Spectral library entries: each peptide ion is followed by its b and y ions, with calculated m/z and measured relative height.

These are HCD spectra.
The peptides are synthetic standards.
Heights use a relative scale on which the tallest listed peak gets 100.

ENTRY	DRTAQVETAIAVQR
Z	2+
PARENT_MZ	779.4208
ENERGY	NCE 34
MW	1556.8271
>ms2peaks
175.119[32] (y1)
272.135[9] (b2)
303.178[5] (y2)
373.183[3] (b3)
400.698[2] (b7^2)
402.246[4] (y3)
444.220[4] (b4)
451.222[5] (b8^2)
473.283[8] (y4)
486.741[4] (b9^2)
543.283[3] (b10^2)
572.279[4] (b5)
578.801[2] (b11^2)
586.367[4] (y5)
657.404[6] (y6)
671.347[3] (b6)
721.907[100] (y13^2)
758.452[18] (y7)
800.390[9] (b7)
887.495[19] (y8)
901.437[3] (b8)
972.474[13] (b9)
986.563[14] (y9)
1085.559[8] (b10)
1114.621[8] (y10)
1156.596[12] (b11)
1185.659[8] (y11)
1255.664[6] (b12)
1286.706[10] (y12)
1383.723[6] (b13)

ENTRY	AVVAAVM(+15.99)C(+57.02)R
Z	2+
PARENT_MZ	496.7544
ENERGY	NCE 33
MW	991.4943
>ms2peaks
171.113[100] (b2)
175.119[11] (y1)
270.181[34] (b3)
291.130[4] (y4^2)
326.649[5] (y5^2)
335.150[8] (y2)
362.167[4] (y6^2)
411.702[3] (y7^2)
412.255[4] (b5)
482.185[25] (y3)
581.253[35] (y4)
652.291[81] (y5)
723.328[97] (y6)
822.396[51] (y7)

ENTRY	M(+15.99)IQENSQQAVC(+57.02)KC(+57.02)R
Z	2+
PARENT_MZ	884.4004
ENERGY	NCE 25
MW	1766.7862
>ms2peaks
335.150[48] (y2)
389.185[34] (b3)
463.245[42] (y3)
518.228[29] (b4)
623.275[100] (y4)
722.344[43] (y5)
754.341[52] (y12^2)
793.381[55] (y6)
1049.498[35] (y8)
1136.530[33] (y9)
1250.573[46] (y10)
1507.674[35] (y12)

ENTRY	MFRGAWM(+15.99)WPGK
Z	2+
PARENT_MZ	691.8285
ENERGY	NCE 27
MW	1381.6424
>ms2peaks
147.113[13] (y1)
204.134[7] (y2)
279.116[1] (b2)
301.187[100] (y3)
435.217[4] (b3)
448.699[6] (b7^2)
487.266[15] (y4)
541.739[4] (b8^2)
552.774[1] (y9^2)
563.276[3] (b5)
590.265[4] (b9^2)
626.308[2] (y10^2)
634.302[4] (y5)
749.355[8] (b6)
820.381[2] (y6)
896.391[23] (b7)
948.440[4] (y8)
1082.470[47] (b8)

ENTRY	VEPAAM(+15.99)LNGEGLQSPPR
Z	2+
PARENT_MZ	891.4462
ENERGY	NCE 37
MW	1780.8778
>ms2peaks
175.119[12] (y1)
229.118[22] (b2)
272.172[8] (y2)
326.171[6] (b3)
369.224[70] (y3)
456.257[31] (y4)
584.309[23] (y11^2)
584.315[23] (y5)
697.399[9] (y6)
754.421[58] (y7)
777.391[11] (y15^2)
883.463[18] (y8)
940.485[81] (y9)
1054.528[100] (y10)
1167.612[81] (y11)
1314.647[10] (y12)
1385.684[11] (y13)

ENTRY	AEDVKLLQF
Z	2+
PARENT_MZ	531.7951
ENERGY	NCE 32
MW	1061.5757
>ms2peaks
166.086[93] (y1)
201.087[100] (b2)
294.145[18] (y2)
316.114[63] (b3)
385.226[2] (b7^2)
407.229[2] (y3)
415.182[19] (b4)
520.313[4] (y4)
543.277[7] (b5)
648.408[34] (y5)
656.361[52] (b6)
747.476[17] (y6)
769.445[42] (b7)
862.503[60] (y7)
897.504[16] (b8)
991.546[3] (y8)

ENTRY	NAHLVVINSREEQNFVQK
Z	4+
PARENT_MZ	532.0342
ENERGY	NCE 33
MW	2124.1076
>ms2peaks
147.113[54] (y1)
261.158[6] (y4^2)
268.153[3] (b5^2)
275.171[33] (y2)
323.146[34] (b3)
374.240[23] (y3)
436.230[58] (b4)
521.308[17] (y4)
535.299[97] (b5)
589.302[5] (y9^2)
617.339[8] (b11^2)
632.818[18] (y10^2)
634.367[84] (b6)
660.341[7] (b17^3)
689.839[100] (y11^2)
745.889[6] (b13^2)
746.381[51] (y12^2)
795.915[7] (y13^2)
802.911[7] (b14^2)
892.452[5] (y7)

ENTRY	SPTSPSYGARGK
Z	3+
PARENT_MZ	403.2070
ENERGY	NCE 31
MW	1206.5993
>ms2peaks
147.113[2] (y1)
185.092[38] (b2)
204.134[1] (y2)
216.140[1] (y4^2)
244.651[7] (y5^2)
286.140[8] (b3)
326.182[8] (y6^2)
360.235[2] (y3)
369.698[6] (y7^2)
373.172[7] (b4)
418.225[100] (y8^2)
431.272[9] (y4)
461.741[26] (y9^2)
470.225[8] (b5)
488.294[73] (y5)
512.265[13] (y10^2)
557.257[4] (b6)
560.791[4] (y11^2)
651.357[40] (y6)
738.389[39] (y7)
835.442[29] (y8)
922.474[6] (y9)
1023.522[3] (y10)

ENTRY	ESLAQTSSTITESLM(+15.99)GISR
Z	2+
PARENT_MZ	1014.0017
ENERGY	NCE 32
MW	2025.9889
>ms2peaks
175.119[11] (y1)
217.082[25] (b2)
262.151[32] (y2)
330.166[39] (b3)
375.235[6] (y3)
401.203[20] (b4)
432.257[27] (y4)
529.262[11] (b5)
579.292[19] (y5)
630.309[10] (b6)
692.376[12] (y6)
717.341[4] (b7)
779.408[38] (y7)
804.373[3] (b8)
908.451[31] (y8)
1009.498[100] (y9)
1122.582[43] (y10)
1223.630[40] (y11)
1310.662[56] (y12)
1397.694[77] (y13)
1498.742[76] (y14)
1626.800[20] (y15)
1697.837[8] (y16)

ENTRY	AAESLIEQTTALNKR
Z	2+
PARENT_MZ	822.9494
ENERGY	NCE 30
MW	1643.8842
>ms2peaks
143.081[17] (b2)
175.119[36] (y1)
272.124[16] (b3)
417.257[14] (y3)
472.240[37] (b5)
585.324[20] (b6)
601.378[15] (y5)
643.875[15] (y11^2)
687.391[29] (y12^2)
702.426[20] (y6)
751.912[13] (y13^2)
803.473[39] (y7)
931.532[29] (y8)
1060.575[100] (y9)
1173.659[69] (y10)